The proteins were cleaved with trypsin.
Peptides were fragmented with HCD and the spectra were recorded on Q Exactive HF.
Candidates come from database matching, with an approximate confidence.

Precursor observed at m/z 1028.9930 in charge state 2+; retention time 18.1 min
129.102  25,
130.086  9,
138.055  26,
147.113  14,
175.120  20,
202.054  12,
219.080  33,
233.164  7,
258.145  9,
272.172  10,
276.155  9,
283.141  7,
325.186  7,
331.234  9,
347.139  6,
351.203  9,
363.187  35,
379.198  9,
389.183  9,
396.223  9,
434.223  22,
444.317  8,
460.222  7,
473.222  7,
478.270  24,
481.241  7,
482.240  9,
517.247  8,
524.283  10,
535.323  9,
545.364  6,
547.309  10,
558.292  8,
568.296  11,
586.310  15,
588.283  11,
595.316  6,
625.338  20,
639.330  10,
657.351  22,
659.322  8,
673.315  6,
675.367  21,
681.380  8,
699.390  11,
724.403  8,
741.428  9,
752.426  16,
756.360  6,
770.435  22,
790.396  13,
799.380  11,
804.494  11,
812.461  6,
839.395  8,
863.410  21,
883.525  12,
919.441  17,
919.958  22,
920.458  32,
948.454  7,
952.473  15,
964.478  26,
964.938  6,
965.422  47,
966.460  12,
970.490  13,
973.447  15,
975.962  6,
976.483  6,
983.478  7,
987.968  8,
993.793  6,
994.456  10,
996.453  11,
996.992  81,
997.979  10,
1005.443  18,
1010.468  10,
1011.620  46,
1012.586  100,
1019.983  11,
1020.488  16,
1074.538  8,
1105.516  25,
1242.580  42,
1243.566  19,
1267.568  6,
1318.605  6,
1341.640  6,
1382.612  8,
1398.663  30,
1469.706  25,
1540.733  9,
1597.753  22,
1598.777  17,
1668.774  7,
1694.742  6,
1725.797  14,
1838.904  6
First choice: AM(+15.99)IGAGAAGVHWEDQLASEK (confidence 99%)
Explained intensity: 48%
What each peak is: 129.102 [y1-H2O], 130.086 [y1-NH3], 147.113 [y1], 219.080 [b2], 258.145 [y2-H2O], 276.155 [y2], 325.186 [b4-CH4SO], 363.187 [y3], 389.183 [b4], 396.223 [b5-CH4SO], 434.223 [y4], 460.222 [b5], 517.247 [b6], 524.283 [b7-CH4SO], 547.309 [y5], 588.283 [b7], 595.316 [b8-CH4SO], 657.351 [y6-H2O], 659.322 [b8], 675.367 [y6], 790.396 [y7], 799.380 [y15++], 839.395 [b17-NH3++], 863.410 [y17++], 919.441 [y8], 919.958 [y18++], 920.458 [y18++ isotope], 952.473 [b11], 996.992 [p-CH4SO++], 1019.983 [p-H2O++], 1020.488 [p-NH3++], 1105.516 [y9], 1242.580 [y10], 1267.568 [b13], 1341.640 [y11], 1382.612 [b14], 1398.663 [y12], 1469.706 [y13], 1540.733 [y14], 1597.753 [y15], 1668.774 [y16], 1725.797 [y17], 1838.904 [y18]